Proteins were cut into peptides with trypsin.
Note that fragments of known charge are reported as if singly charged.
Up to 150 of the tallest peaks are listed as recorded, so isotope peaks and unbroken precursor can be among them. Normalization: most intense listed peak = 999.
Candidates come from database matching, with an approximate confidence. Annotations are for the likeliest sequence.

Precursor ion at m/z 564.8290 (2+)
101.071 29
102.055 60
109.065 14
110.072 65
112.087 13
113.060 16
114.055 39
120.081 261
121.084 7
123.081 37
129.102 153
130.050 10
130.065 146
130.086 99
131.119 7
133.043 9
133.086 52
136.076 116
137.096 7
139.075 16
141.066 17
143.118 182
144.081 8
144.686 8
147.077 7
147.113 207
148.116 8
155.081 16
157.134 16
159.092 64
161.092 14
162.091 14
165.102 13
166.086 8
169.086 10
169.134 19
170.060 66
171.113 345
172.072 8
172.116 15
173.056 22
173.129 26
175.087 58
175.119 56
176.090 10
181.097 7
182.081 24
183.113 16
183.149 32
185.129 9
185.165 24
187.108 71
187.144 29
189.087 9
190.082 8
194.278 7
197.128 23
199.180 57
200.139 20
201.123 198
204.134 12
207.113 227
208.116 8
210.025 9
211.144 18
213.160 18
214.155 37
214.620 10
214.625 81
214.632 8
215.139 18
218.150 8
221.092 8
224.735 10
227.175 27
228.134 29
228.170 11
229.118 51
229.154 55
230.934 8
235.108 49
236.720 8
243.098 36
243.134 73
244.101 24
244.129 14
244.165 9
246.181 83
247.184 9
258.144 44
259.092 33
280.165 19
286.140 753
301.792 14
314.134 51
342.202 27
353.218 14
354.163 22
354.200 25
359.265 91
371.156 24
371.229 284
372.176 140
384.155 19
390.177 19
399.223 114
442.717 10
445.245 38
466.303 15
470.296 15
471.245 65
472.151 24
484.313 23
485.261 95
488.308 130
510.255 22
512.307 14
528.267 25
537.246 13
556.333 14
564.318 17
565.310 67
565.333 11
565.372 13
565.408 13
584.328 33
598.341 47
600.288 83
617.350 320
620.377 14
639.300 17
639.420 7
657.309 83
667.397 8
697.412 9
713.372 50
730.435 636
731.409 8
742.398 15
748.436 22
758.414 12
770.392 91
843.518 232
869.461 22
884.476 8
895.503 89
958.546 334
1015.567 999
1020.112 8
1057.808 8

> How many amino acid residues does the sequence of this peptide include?
Its length is 10 residues.

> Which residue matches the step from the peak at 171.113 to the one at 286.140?
Here the gap is 115.027, a match for aspartate (D) with its residue mass of 115.027.

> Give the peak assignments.
102.055 immonium E
129.102 y1-H2O
130.086 y1-NH3
143.118 a2
147.113 y1
148.116 y1 M+1
171.113 b2
172.116 b2 M+1
173.056 int(GD)
185.165 int(LV-CO)
199.180 int(II-CO)
201.123 int(DI-CO)
213.160 int(LV)
215.139 int(IE-CO)
227.175 int(II)
228.170 y2-H2O
229.118 int(DI)
229.154 y2-NH3
243.134 int(IE)
246.181 y2
247.184 y2 M+1
258.144 a3
259.092 int(EE)
286.140 b3
342.202 int(DII)
354.163 int(IEE-H2O)
359.265 y3
371.229 a4
372.176 int(IEE)
399.223 b4
470.296 y4-H2O
471.245 int(DIIE)
484.313 a5
485.261 int(IIEE)
488.308 y4
512.307 b5
617.350 y5
730.435 y6
742.398 a7
770.392 b7
843.518 y7
958.546 y8
1015.567 y9

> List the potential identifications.
IGDIIEELVK
Confidence: 0.99

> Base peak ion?
m/z 1015.567 corresponds to y9, i.e. the last 9 residues (GDIIEELVK), charge 1+.